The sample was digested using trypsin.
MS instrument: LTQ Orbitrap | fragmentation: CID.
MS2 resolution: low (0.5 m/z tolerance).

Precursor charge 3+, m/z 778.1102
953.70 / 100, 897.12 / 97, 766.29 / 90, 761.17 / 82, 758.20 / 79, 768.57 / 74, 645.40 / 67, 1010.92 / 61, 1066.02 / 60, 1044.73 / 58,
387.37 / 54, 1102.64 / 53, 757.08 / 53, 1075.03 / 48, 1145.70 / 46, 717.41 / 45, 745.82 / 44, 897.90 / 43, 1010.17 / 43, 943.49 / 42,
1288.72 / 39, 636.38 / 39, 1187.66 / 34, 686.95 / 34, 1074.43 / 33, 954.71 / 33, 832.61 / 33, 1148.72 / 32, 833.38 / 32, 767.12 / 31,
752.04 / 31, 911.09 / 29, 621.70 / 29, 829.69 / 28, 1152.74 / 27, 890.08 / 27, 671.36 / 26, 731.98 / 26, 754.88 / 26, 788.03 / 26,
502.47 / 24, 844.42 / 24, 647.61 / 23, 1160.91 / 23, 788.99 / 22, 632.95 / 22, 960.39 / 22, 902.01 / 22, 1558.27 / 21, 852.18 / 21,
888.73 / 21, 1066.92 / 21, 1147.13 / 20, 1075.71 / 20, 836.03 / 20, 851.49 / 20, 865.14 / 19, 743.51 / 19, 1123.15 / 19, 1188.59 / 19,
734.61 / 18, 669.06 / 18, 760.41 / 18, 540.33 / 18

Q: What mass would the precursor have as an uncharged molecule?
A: 2331.309 Da. Working: subtract the proton mass 1.00728 from the m/z, then multiply by 3.

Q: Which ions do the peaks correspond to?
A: 645.40 is y6+, 758.20 is y7+ +I, 829.69 is y8+ +A, 943.49 is y9+ +N, 1044.73 is y10+ +T, 1145.70 is y11+ +T, 686.95 is y13++ +NL, 768.57 is y14++ +Y, 832.61 is y15++ +K, 897.12 is y16++ +E, 953.70 is y17++ +L, 1010.17 is y18++ +L, 1075.03 is y19++ +E, 540.33 is b5+, 960.39 is b8+ +EKY, 1187.66 is b10+ +NL, 1288.72 is b11+ +T, 788.03 is b14++ +TNA, 844.42 is b15++ +I, 743.51 is b13-H2O++, 1188.59 is b10+ 13C

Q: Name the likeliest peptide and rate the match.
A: ALELLEKYNLTTNAIVEAAKK
Probability: 99%

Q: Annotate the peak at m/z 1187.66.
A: The identity of the m/z 1187.66 peak is b10+: the first 10 residues (ALELLEKYNL), charge 1+.

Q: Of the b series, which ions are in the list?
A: b5, b8, b10, b11, b14 and b15.